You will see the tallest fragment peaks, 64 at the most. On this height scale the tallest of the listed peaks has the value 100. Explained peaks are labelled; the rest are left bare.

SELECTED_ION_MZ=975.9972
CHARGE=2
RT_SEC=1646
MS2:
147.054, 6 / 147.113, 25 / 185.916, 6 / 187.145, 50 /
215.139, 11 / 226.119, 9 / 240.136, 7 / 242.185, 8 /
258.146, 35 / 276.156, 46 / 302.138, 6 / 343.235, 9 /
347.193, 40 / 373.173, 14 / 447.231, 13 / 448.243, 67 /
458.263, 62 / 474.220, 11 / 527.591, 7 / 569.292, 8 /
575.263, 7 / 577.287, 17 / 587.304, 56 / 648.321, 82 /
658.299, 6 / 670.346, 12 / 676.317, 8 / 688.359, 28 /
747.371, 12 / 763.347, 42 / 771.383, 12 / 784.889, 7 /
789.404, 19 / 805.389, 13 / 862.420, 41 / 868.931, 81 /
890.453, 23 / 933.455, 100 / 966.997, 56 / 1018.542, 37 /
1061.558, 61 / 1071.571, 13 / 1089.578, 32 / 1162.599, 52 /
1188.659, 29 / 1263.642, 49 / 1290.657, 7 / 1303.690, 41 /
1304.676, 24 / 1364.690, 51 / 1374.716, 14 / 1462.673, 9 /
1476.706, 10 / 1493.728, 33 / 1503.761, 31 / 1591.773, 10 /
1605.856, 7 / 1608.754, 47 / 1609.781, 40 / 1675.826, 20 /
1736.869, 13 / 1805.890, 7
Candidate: unassigned
Observed mass: 1949.980 Da

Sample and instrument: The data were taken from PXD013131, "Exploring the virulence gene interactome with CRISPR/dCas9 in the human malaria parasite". Sample species: Plasmodium falciparum 3D7. The sample: strain: 3D7. Proteins were subjected to digestion with trypsin. Fragment spectra were generated by HCD and measured on Q Exactive HF-X.